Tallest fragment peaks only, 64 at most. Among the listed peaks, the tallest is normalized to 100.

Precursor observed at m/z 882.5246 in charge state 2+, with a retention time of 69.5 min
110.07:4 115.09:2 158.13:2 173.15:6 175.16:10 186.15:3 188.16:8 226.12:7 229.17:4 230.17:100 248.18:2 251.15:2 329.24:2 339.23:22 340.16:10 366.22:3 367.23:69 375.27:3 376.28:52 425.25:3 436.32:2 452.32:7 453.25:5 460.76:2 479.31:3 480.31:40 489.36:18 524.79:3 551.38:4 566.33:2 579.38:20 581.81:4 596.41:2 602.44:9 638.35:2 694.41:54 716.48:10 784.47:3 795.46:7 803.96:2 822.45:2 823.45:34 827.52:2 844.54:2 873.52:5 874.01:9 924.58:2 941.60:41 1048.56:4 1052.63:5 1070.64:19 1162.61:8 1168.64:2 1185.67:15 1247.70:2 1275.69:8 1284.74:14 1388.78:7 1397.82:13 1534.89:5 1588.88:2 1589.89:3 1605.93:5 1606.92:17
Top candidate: [+229.1629]-HLVDEPQNLIK[+229.1629] [0.99]
Modified residues: a TMT 6/10/11-plex tag on the N-terminus and a TMT 6/10/11-plex tag on K11
Formula: C74[13C]8H136N18[15N]2O22
Calculated mass: 1763.0347 Da
Precursor mass error: -0.0 ppm
Matched intensity: 87%
Bonds covered: 10 of 10
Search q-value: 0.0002
Source protein: Albumin (ALB, P02769)
Residues: 402-412
Neutral mass: 1763.035 Da
Order not fixed by the main ion series: none
Annotated peaks: y1 376.28 | y2 489.36 | y3 602.44 | y4 716.48 | y5 844.54 | y6 941.60 | y7 1070.64 | y8 1185.67 | y9 1284.74 | y10 1397.82 | b1 367.23 | b2 480.31 | b3 579.38 | b4 694.41 | b5 823.45 | b6^2+ 460.76 | b7 1048.56 | b7^2+ 524.79 | b8 1162.61 | b8^2+ 581.81 | b9 1275.69 | b9^2+ 638.35 | b10 1388.78 | y5-NH3 827.52 | y6-NH3 924.58 | y7-H2O 1052.63 | y8-NH3 1168.64 | a1 339.23 | a2 452.32 | a3 551.38 | a5 795.46 | a9 1247.70 | parent-H2O^2+ 873.52 | parent-NH3^2+ 874.01 | internal PQ 226.12 | internal PQN 340.16 | internal PQNL 453.25 | internal PQNLI 566.33 | imm. H 110.07 | cleaved tag 230.17

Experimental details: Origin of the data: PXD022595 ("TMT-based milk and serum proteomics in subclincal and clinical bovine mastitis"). The sample is from Bos taurus. BCA protein assay; 35 µg protein reduced (DTT), alkylated (IAA), acetone-precipitated, trypsin-digested; TMT sixplex labelling with pooled internal standard; DDA LC-MS/MS on Q Exactive. Conditions of this sample: material: serum. The enzyme used for digestion was trypsin. Run on Q Exactive.